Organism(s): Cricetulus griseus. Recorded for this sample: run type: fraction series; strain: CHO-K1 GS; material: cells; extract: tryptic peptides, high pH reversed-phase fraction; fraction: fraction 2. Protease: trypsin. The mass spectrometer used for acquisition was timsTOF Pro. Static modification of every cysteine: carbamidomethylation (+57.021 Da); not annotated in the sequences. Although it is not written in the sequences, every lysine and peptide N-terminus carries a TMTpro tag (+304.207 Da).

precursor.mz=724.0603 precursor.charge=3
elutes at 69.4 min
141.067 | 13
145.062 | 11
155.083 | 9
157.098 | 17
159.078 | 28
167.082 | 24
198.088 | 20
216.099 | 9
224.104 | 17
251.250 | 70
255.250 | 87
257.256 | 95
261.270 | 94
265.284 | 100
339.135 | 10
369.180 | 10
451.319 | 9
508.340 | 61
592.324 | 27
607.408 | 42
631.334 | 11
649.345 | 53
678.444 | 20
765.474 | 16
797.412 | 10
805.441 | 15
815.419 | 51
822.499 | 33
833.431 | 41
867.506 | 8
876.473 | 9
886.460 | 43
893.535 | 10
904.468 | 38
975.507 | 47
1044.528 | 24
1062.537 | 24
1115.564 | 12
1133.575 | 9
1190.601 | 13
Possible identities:
  EGTGPSAASAGSAGSAVGK 99%
PTMs: only the fixed ones
Monoisotopic mass: 2169.1523 Da
Precursor mass error: +3.1 ppm
Share of listed intensity explained: 58%
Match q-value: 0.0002
Protein: Eukaryotic translation initiation factor 3 subunit H (Eif3h, A0A9J7GKU3)
Peak labels:
141.067 | 13 int GT-H2O
145.062 | 11 int GS
155.083 | 9 int GP
157.098 | 17 int VG
159.078 | 28 int GT
167.082 | 24 n/a
198.088 | 20 int GTG-H2O
216.099 | 9 int GTG
224.104 | 17 n/a
251.250 | 70 n/a
255.250 | 87 n/a
257.256 | 95 n/a
261.270 | 94 n/a
265.284 | 100 n/a
339.135 | 10 n/a
369.180 | 10 n/a
451.319 | 9 y1
508.340 | 61 y2
592.324 | 27 b3
607.408 | 42 y3
631.334 | 11 b4-H2O
649.345 | 53 b4
678.444 | 20 y4
765.474 | 16 y5
797.412 | 10 n/a
805.441 | 15 a6
815.419 | 51 b6-H2O
822.499 | 33 y6
833.431 | 41 b6
867.506 | 8 n/a
876.473 | 9 a7
886.460 | 43 b7-H2O
893.535 | 10 y7
904.468 | 38 b7
975.507 | 47 b8
1044.528 | 24 b9-H2O
1062.537 | 24 b9
1115.564 | 12 b10-H2O
1133.575 | 9 b10
1190.601 | 13 b11